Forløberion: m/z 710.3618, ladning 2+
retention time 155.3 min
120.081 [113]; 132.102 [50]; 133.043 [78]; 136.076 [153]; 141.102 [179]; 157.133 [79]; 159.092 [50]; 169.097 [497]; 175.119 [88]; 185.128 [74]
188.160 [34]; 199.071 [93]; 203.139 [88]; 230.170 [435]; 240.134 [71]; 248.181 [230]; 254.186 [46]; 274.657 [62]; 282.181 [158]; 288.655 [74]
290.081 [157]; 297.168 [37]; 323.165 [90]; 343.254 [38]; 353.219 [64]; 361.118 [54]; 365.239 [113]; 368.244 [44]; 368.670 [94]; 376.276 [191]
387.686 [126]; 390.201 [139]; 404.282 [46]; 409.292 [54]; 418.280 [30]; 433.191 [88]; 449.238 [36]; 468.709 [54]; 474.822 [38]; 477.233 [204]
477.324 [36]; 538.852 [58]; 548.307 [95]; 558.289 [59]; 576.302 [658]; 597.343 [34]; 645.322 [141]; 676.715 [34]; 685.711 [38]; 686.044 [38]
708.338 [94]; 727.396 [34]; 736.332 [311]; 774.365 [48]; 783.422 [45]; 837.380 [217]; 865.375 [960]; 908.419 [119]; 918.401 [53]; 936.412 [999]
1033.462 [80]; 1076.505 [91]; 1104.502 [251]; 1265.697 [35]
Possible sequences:
1. [TMT6plex]-C[Carbamidomethyl]SVC[Carbamidomethyl]EAPAIAI | 0.99
Matched intensity: 71%
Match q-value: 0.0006
Taxon: Homo sapiens
Neutral mass: 1418.709 Da
Annotation: y1 = 132.102; Imm-C(cam) = 133.043; internal AP-CO = 141.102; internal AP = 169.097; y2-H2O = 185.128; y2 = 203.139; intact tag = 230.170; internal APA = 240.134; internal PAI = 282.181; internal C[Carbamidomethyl]E = 290.081; internal APAI = 353.219; internal C[Carbamidomethyl]EA = 361.118; b1 = 390.201; a2 = 449.238; b2 = 477.233; a3 = 548.307; b3-H2O = 558.289; b3 = 576.302; a4 = 708.338; b4 = 736.332; a5 = 837.380; b5 = 865.375; a6 = 908.419; b6-H2O = 918.401; b6 = 936.412; b7 = 1033.462; a8 = 1076.505; b8 = 1104.502

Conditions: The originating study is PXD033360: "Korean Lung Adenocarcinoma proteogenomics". Species: Homo sapiens. The sample: material: lung tissue; clinical group: never-smoker lung adenocarcinoma without EGFR or ALK alteration; extract: tryptic peptides, high-pH reversed-phase fraction, global proteome; fraction: 4. Digestion of the proteins employed trypsin. Acquired on Q Exactive with HCD.